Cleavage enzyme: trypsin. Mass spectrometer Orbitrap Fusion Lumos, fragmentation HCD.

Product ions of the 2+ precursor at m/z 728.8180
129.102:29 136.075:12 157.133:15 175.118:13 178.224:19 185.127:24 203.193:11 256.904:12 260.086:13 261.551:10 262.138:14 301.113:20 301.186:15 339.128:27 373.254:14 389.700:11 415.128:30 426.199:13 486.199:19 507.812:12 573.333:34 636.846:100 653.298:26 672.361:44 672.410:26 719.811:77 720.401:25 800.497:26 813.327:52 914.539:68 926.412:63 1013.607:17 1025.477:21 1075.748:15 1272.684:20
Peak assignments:
175.118 y1
653.298 y6
813.327 y7
926.412 y8
1025.477 y9
301.113 b3
415.128 b4-NH3
719.811 prec-H2O++
136.075 imm Y
Best hit: QGDMVLC[+57.0215]GSNYGR [very high, 99%]
Mods: carbamidomethylation on C7 | Elemental formula: C58H93N19O21S2 | Calculated mass: 1455.6235 Da | Precursor error: -1.4 ppm | Bonds covered: 6 of 12 | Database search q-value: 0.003 | Neutral mass: 1455.621 Da
Probably mixed in: LASGDVNKVAEVVR, charge 2, m/z 728.91; its peaks: b2 185.127, y3 373.254, y5 573.333, y7 800.497, y8 914.539, y9 1013.607, y12 1272.684